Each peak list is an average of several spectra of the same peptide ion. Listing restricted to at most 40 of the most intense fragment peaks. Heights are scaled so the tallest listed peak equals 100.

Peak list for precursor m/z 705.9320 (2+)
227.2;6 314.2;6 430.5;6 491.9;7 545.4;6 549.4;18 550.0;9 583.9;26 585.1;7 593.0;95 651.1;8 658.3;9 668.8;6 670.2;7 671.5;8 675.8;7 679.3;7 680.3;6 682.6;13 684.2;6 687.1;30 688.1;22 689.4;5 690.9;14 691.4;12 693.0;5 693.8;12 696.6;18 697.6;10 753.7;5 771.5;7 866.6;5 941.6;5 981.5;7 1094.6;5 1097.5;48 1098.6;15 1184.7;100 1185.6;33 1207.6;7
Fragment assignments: 227.2 = b2+, 314.2 = b3+, 545.4 = y5+, 549.4 = y10++, 583.9 = y11-H2O++, 593.0 = y11++, 658.3 = y6+, 696.6 = p-H2O++, 771.5 = y7+, 866.6 = b8+, 981.5 = b9+, 1094.6 = b10+, 1097.5 = y10+, 1098.6 = y10+ M+1, 1184.7 = y11+, 1185.6 = y11+ M+1, 1207.6 = b11+
Candidate: LISPTQLLDILGK
Chance of being right: 0.99
Modified residues: none; Elemental formula: C65H115N15O19; Calculated monoisotopic mass: 1409.8494 Da; From protein: E3 ubiquitin-protein ligase pep5 (vps11, Q9P6N4); Position in protein: 799-811; Species: Schizosaccharomyces pombe

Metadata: The sample analysed here came from Schizosaccharomyces pombe. Fragmented using CID. MS2 resolution: low (0.5 m/z tolerance).